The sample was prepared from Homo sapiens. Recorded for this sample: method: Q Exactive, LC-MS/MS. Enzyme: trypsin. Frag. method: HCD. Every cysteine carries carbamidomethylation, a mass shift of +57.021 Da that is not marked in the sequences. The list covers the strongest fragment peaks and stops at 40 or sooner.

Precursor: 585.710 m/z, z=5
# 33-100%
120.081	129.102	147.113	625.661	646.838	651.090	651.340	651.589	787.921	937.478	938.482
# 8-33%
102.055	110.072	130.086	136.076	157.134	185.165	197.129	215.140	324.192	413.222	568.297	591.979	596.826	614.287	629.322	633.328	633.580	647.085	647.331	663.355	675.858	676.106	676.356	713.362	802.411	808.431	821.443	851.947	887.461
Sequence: [-17.0265]-QLVAREQEITAVQARMQASYREHVK (confidence 90%)
Mods: cyclisation to pyroglutamate on the N-terminus
Molecular formula: C125H206N40O39S
Monoisotopic mass: 2923.5087 Da
Explained intensity: 46%
Bond coverage: 8 of 24
Protein match: Ribosome-binding protein 1 (RRBP1, Q9P2E9)
Taxon: Homo sapiens
Assignments: Imm-E = 102.055; Imm-H = 110.072; y1-H2O = 129.102; y1-NH3 = 130.086; Imm-Y = 136.076; y1 = 147.113; a2 = 197.129; internal-IT = 215.140; b3 = 324.192; y14+++ = 568.297; y15+++ = 591.979; y16+++ = 625.661; y17+++ = 663.355; y13++ = 802.411; b7 = 808.431; y14++ = 851.947; y15++ = 887.461; b8 = 937.478